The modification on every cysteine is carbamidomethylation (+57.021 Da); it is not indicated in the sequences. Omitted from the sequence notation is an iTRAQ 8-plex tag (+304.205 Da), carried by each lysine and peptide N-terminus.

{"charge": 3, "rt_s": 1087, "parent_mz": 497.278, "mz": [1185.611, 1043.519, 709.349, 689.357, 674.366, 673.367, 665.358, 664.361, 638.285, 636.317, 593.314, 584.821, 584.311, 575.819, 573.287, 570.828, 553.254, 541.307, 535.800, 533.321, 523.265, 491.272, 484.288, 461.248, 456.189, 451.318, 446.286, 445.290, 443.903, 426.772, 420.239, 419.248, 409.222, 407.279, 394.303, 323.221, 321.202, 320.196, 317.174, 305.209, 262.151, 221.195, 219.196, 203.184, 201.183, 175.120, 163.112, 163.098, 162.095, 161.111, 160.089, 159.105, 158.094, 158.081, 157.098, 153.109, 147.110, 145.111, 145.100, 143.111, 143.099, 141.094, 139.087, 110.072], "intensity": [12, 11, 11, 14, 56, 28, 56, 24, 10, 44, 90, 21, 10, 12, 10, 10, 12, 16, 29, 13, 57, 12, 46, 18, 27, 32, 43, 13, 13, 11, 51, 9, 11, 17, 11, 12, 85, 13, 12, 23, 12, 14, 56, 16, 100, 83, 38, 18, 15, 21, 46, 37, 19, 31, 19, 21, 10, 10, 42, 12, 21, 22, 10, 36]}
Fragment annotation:
y(1) 175.120
y(3) 409.222
y(4) 523.265
y(5) 638.285
y(6)(2+) 535.800
b(1) 420.239
b(2)(2+) 426.772
b(3)(2+) 484.288
b(4)(2+) 541.307
b(5)(2+) 584.821
y(1)-NH3 158.094
b(5)-H2O(2+) 575.819
prec-H2O(3+) 491.272
Top candidate: DKDNSFR
How sure: high, 99%
Mods: only the fixed ones | Molecular formula: C50[13C]14H104N18[15N]2O20 | Theoretical neutral mass: 1488.8146 Da | Protein match: Alanine--tRNA ligase (C7M84_024675, A0A3R7PZK5) | Protein's organism: Penaeus vannamei | Neutral mass: 1488.812 Da

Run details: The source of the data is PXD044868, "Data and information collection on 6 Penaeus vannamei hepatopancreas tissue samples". The sample originates from Penaeus vannamei. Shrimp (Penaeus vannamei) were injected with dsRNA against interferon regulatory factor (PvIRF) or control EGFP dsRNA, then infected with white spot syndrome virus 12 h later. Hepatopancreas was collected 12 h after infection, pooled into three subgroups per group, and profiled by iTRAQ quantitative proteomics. Experimental condition: material: hepatopancreas; treatment: white spot syndrome virus infection; time: 12 h post infection. Proteolysis was carried out with trypsin. Measured on Q Exactive HF.